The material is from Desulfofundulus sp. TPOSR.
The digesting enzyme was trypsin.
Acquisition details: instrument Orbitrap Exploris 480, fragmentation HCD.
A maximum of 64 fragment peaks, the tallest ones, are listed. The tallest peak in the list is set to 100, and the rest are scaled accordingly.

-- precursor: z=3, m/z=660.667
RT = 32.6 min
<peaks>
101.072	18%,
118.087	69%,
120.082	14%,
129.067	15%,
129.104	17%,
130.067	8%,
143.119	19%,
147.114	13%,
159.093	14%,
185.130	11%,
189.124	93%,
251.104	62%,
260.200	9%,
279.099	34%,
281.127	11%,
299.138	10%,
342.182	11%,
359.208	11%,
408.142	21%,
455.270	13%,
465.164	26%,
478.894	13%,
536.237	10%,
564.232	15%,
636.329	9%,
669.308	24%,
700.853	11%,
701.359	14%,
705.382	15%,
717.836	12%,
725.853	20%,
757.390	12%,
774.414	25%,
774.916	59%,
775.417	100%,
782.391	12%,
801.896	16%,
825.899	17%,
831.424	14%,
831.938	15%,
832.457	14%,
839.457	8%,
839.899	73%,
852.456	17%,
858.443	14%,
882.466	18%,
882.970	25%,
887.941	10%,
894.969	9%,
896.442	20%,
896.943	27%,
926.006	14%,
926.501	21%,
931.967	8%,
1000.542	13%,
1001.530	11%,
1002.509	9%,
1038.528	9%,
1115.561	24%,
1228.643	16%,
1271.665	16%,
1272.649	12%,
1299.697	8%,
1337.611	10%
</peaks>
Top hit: DYEGVDKSSKPMPPFIAV
Probability correct: 99%
Modified residues: none | Monoisotopic mass: 1978.9710 Da | Share of listed intensity explained: 41% | Backbone bonds with an ion: 9 of 17 | Observed mass: 1978.979 Da | Specificity: one end was not made by the enzyme
Marked peaks: 189.124 y2, 839.899 b15^2, 118.087 y1, 251.104 a2, 279.099 b2, 896.943 b16^2 iso1, 465.164 b4, 669.308 b12^2, 408.142 b3, 896.442 b16^2, 564.232 b5, 120.082 F immonium, 455.270 PPFI internal, 717.836 b13^2, 342.182 PPF internal, 1337.611 b12, 536.237 a5, 931.967 b17^2